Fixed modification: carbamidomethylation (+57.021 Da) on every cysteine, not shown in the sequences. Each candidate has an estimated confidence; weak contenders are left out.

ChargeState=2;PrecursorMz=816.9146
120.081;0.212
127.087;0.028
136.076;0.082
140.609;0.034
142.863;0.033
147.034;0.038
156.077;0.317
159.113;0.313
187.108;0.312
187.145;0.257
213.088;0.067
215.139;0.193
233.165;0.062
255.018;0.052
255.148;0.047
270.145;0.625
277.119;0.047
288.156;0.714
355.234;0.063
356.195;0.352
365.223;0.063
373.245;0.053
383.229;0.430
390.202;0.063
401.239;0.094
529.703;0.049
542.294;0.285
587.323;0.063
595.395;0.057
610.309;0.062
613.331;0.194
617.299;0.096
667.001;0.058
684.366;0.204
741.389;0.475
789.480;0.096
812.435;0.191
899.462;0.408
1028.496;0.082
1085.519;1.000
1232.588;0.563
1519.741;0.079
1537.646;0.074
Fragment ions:
m/z 156.08: y1
m/z 356.20: y3
m/z 542.29: y5
m/z 613.33: y6
m/z 684.37: y7
m/z 741.39: y8
m/z 812.44: y9
m/z 899.46: y10
m/z 1028.50: y11
m/z 1085.52: y12
m/z 1232.59: y13
m/z 187.11: b2
m/z 288.16: b3
m/z 401.24: b4
m/z 270.15: b3-H2O
m/z 383.23: b4-H2O
m/z 587.32: b6-H2O
m/z 159.11: a2
m/z 373.25: a4
m/z 187.15: int(TL-CO)
m/z 215.14: int(TL)
m/z 120.08: F immonium
Peptide: SVTLFGESAGAASVSLH
ID confidence: 0.99
Also possible: none found
Formula: C71H113N19O25
Monoisotopic mass: 1631.8155 Da
Explained intensity: 85%
Backbone bonds with an ion: 13 of 16
From protein: Cholinesterase (BCHE, P06276)
Neutral mass: 1631.815 Da

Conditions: The sample was taken from Homo sapiens. Precursor fragmentation: HCD.